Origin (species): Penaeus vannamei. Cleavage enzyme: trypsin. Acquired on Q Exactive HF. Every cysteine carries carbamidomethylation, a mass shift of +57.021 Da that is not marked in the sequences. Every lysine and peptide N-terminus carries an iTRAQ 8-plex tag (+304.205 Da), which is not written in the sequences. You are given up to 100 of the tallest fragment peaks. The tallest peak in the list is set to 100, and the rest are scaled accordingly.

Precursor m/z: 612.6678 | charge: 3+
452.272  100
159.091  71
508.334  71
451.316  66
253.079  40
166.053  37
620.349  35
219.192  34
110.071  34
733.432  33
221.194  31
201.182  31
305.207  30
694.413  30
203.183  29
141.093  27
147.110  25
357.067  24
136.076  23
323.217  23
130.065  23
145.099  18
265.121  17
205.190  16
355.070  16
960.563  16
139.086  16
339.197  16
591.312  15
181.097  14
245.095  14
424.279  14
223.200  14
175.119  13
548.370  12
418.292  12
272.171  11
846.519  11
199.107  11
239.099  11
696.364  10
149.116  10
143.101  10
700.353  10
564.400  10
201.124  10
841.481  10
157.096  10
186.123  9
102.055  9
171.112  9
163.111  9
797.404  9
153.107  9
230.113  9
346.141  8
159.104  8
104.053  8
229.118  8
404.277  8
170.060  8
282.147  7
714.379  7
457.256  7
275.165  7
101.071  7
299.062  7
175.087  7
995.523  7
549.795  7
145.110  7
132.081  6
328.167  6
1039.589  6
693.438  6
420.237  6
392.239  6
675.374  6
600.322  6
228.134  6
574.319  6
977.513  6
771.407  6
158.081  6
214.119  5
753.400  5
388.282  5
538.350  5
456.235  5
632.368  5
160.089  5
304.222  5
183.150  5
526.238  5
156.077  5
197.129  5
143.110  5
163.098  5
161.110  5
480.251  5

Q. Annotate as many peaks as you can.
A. 451.316 -> y1; 508.334 -> y2; 694.413 -> y3; 841.481 -> y4; 1039.589 -> y6; 452.272 -> b1; 696.364 -> b3; 797.404 -> b4; 995.523 -> b6; 339.197 -> y3-NH3++; 632.368 -> b3-CH4SO; 977.513 -> b6-H2O; 424.279 -> a1; 346.141 -> PM(+15.99)T internal; 104.053 -> immonium M; 159.091 -> immonium W

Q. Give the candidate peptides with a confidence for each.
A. FPM(+15.99)TPTFWGK
Certainty: 85%
Other contenders: FP(+15.99)MTPTFWGK [15%]
Too few site-determining ions to place the modification firmly.

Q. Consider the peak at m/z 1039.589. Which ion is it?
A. m/z 1039.589 is y6: the last 6 residues (PTFWGK), charge 1+.